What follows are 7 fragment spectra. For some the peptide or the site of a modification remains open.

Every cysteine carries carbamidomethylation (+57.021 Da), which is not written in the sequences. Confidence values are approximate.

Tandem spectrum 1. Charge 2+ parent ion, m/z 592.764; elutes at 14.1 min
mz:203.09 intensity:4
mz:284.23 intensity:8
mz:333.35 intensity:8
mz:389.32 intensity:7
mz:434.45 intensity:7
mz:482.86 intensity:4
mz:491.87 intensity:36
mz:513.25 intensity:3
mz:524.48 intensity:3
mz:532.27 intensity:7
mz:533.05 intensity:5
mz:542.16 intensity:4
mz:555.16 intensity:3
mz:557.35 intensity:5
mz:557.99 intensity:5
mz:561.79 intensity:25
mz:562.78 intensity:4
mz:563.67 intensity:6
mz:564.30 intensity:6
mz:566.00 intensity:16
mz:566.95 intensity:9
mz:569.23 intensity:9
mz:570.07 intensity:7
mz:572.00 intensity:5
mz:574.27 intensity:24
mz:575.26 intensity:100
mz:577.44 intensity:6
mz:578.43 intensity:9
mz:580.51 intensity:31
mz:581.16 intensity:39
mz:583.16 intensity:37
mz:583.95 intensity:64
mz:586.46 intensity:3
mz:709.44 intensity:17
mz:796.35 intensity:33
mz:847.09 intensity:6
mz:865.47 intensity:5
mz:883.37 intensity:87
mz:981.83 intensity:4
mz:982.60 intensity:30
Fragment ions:
883.37 y8
583.95 parent-H2O^2
491.87 y9^2
796.35 y7
982.60 y9
709.44 y6
284.23 b3-H2O
333.35 y3
434.45 y4
389.32 b4
577.44 y5-NH3
865.47 y8-H2O
203.09 b2
Best hit: TTVSSDCTGTR - 0.99
Mods: only the fixed ones | Cleavages seen: 6 of 10 | Residues the ladder does not order: D6-C7, G9-R11

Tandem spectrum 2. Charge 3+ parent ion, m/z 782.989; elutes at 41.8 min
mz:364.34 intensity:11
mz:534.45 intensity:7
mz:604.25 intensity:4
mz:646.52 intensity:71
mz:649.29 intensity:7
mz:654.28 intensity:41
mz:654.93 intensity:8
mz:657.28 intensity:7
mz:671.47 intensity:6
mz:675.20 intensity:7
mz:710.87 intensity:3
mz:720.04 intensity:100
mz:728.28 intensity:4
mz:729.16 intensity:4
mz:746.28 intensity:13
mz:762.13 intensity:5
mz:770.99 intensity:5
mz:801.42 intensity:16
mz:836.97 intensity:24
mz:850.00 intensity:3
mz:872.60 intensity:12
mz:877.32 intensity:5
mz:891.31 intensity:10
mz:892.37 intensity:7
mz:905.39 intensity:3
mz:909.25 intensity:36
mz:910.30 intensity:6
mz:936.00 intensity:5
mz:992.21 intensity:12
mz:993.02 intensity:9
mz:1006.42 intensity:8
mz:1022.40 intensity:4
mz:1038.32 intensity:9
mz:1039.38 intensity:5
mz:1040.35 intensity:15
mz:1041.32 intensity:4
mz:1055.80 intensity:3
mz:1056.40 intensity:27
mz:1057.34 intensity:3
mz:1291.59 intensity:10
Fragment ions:
720.04 y13^2
646.52 y12^2
909.25 b9
1056.40 b10
836.97 y15^2
801.42 y14^2
746.28 b8
872.60 y16^2
992.21 b19^2
364.34 y3
891.31 b9-H2O
1291.59 y12
1038.32 b10-H2O
1006.42 y9
649.29 y6
675.20 b7
657.28 b7-H2O
671.47 b13^2
910.30 b9 iso1
877.32 y8
936.00 b18^2
729.16 b8-NH3
604.25 b6
728.28 b8-H2O
710.87 y13-H2O^2
850.00 b16^2
1057.34 b10 iso1
Best hit: SDGTNEAAYM[+15.9949]PGMEDLDGIGCK - 0.65; else SDGTNEAAYMPGM[+15.9949]EDLDGIGCK - 0.30
The peaks do not settle the modification site.

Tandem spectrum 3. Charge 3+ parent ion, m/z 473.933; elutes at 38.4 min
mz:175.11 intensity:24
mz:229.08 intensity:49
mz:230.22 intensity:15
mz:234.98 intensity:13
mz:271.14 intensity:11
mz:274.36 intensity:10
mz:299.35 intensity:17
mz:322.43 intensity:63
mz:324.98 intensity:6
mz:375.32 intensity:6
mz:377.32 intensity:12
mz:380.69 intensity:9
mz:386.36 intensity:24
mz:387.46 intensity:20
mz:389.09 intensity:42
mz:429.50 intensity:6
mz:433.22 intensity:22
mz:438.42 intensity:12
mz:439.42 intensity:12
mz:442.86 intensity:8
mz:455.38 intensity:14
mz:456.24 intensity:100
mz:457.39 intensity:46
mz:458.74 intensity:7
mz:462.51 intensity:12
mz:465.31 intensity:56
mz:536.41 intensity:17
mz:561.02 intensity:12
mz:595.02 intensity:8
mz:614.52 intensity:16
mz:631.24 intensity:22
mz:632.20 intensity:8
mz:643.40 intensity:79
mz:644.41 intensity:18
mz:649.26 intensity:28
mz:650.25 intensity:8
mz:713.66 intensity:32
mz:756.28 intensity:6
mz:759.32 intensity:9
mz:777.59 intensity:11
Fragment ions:
643.40 y7
322.43 y7^2
389.09 b7^2
649.26 b6
386.36 y8^2
631.24 y12^2 or b6-H2O
433.22 y5
644.41 y7 iso1
536.41 b5
777.59 b7
442.86 y9^2
650.25 b6 iso1
Best hit: ASYTLIQPIGAASK - 0.90
Mods: none | Cleavages seen: 4 of 13 | Residues the ladder does not order: A1-L5, P8-I9, G10-K14

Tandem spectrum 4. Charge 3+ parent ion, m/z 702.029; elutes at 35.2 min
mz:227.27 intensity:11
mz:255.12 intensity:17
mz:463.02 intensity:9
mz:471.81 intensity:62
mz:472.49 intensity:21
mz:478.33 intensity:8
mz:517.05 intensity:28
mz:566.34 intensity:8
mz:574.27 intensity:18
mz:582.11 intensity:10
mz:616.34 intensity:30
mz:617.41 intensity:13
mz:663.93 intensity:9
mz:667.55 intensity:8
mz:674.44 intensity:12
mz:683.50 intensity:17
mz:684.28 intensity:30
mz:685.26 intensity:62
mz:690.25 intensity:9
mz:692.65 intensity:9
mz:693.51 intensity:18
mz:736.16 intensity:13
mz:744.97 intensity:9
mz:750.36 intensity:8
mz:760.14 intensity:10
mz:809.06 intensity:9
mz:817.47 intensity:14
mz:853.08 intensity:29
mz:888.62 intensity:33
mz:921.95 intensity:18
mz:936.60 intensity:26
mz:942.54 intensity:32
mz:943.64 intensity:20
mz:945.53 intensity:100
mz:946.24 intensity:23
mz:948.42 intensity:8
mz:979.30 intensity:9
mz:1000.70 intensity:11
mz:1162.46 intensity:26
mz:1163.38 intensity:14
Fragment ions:
945.53 y17^2
471.81 y8^2
685.26 b7
888.62 y16^2
942.54 y8
616.34 y5
853.08 y15^2
936.60 y17-H2O^2
1162.46 b11
943.64 y8 iso1
1163.38 b11 iso1
817.47 y14^2
760.14 y13^2
582.11 b11^2
979.30 b18^2
744.97 b14^2
Best hit: TLNAADVGEKYPQTPMQIK - 0.99
Mods: none | Cleavages seen: 9 of 18 | Residues the ladder does not order: T1-L2, G8-Y11, P12-T14, P15-I18

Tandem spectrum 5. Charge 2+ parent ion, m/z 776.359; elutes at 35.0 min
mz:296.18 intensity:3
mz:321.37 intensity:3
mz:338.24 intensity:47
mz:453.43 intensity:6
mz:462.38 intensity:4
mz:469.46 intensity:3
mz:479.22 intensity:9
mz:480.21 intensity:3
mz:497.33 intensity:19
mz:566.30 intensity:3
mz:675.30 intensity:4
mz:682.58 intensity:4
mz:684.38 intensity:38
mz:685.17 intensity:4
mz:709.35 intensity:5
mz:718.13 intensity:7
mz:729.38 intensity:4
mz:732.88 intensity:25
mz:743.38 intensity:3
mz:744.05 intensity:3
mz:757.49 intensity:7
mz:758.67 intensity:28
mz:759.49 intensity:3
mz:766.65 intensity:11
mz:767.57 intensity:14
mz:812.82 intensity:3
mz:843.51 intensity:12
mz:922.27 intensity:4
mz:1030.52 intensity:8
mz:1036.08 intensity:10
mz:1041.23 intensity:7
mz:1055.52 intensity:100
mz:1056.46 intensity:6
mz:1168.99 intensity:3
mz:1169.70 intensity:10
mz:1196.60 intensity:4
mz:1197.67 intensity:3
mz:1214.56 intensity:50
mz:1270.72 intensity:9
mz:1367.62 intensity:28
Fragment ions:
1055.52 y8
1214.56 b11
338.24 y2
684.38 y11^2
1367.62 y11
732.88 y12^2
497.33 b5
767.57 parent-H2O^2
843.51 y6
1169.70 y9
479.22 b5-H2O
1270.72 y10
453.43 y3
1056.46 y8 iso1
709.35 b7
729.38 y5
1196.60 b11-H2O
566.30 y4
Best hit: SPPTNPDNYLDYR - 0.99
Mods: none | Cleavages seen: 10 of 12 | Residues the ladder does not order: P6-D7, Y12-R13

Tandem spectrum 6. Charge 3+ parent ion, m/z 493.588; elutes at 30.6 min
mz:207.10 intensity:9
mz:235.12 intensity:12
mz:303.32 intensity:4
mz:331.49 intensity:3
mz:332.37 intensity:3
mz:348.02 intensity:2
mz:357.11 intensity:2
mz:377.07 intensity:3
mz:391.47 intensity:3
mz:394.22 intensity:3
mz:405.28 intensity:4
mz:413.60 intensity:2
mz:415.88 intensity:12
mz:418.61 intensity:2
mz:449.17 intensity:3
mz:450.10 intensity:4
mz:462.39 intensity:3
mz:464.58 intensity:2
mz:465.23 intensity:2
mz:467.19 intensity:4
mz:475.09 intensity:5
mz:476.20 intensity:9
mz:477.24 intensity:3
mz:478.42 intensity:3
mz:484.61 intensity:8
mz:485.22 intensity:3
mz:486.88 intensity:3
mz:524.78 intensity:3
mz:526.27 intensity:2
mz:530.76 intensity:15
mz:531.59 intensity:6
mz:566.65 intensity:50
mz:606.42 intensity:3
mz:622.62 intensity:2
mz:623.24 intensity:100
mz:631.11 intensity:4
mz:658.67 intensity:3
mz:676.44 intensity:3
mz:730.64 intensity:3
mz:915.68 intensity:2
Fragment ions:
623.24 y12^2
566.65 y11^2
530.76 y10^2
235.12 b2
415.88 y12^3
207.10 a2
526.27 y4-NH3
Best hit: YAIAAGFGANPDRR - 0.90
Mods: none | Cleavages seen: 3 of 13 | Residues the ladder does not order: Y1-A2, A5-R14

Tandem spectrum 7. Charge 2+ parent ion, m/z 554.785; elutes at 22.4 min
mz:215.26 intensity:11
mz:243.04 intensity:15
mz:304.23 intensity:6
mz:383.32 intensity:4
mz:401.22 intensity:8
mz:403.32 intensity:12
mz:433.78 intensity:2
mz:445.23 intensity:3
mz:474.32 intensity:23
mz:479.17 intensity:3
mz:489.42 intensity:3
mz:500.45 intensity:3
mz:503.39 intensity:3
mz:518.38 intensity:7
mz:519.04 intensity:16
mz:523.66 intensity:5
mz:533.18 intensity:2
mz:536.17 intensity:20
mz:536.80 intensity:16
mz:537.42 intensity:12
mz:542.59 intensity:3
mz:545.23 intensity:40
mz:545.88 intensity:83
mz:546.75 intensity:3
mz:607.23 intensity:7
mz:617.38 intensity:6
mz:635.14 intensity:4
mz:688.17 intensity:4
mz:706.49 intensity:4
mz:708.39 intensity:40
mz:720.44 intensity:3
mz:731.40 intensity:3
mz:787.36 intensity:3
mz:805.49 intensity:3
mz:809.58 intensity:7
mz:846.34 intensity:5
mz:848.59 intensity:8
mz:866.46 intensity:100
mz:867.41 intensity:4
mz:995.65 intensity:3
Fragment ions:
866.46 y8
545.88 parent-H2O^2
545.23 y5
708.39 y6
474.32 y4
243.04 b2
403.32 y3
215.26 a2
401.22 b4
848.59 y8-H2O
809.58 y7
617.38 b6-H2O
304.23 y2
635.14 b6
706.49 b7
867.41 y8 iso1
383.32 b4-H2O
787.36 b8-H2O
995.65 y9
805.49 b8
433.78 y8^2
Best hit: LEGTYAAVER - 0.99
Mods: none | Cleavages seen: 8 of 9 | Residues the ladder does not order: E9-R10

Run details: The analysed material came from Verticillium longisporum. Conditions of this sample: strain: Vl43; material: culture supernatant (exoproteome); medium: simulated xylem medium; time: 4 days in test medium after 4 days pre-culture. The protein sample was treated with trypsin for digestion. Fragmentation by CID; spectra measured on LTQ Orbitrap Velos. Fragment masses are of low resolution, good to about 0.5 m/z.